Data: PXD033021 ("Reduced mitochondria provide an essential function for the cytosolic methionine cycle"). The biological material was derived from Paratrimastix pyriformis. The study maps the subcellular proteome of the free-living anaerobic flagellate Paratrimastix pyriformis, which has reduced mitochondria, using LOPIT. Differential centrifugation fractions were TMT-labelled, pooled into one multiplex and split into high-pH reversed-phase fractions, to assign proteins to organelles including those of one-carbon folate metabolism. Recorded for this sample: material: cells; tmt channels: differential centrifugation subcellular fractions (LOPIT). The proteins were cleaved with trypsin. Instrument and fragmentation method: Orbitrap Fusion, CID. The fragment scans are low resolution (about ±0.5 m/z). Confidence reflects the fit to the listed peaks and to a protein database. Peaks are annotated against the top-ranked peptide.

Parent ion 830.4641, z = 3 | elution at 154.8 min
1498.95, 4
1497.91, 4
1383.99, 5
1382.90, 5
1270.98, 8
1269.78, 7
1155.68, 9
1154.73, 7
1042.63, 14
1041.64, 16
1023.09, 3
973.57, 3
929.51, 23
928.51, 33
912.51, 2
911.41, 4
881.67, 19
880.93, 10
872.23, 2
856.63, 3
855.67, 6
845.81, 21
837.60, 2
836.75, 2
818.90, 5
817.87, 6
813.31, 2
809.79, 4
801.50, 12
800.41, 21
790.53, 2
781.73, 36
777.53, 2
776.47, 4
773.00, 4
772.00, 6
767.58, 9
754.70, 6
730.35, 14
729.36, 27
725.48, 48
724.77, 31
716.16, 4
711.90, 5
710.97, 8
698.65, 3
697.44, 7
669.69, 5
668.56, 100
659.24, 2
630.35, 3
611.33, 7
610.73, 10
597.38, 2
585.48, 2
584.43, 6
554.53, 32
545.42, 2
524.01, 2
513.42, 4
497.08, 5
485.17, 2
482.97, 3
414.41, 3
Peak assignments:
y3: 485.17
y5: 729.36
y6: 800.41
y7: 928.51
y8: 1041.64
y9: 1154.73
y10: 1269.78
y11: 1382.90
y12: 1497.91
y13 2+: 817.87
b2: 414.41
b3: 513.42
b4: 584.43
b5: 697.44
b6: 754.70
b7: 855.67
b8 2+: 497.08
b9 2+: 554.53
b10 2+: 610.73
b11 2+: 668.56
b12 2+: 724.77
b13 2+: 781.73
b14 2+: 845.81
b15 2+: 880.93
y7-NH3: 911.41
b4 isotope: 585.48
y5 isotope: 730.35
y6 isotope: 801.50
b7 isotope: 856.63
y7-NH3 isotope: 912.51
y11 isotope: 1383.99
y12 isotope: 1498.95
Interpretation: (tmt)-ALVAIGTHDLDLIQAPFFYR
Reliability: confident, 99%
Competing matches: -
Molecular formula: C115[13C]4H182N27[15N]O30 | Mass error: +0.9 ppm | Matched intensity: 68% | Cleavages seen: 15 of 19 | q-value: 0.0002 | Protein: phenylalanine--tRNA ligase (PAPYR_881, A0ABQ8UT16) | Position in protein: 136-155 | Species: Paratrimastix pyriformis | Residues whose order the peaks leave open: A1-L2, P16-F17, F18-R20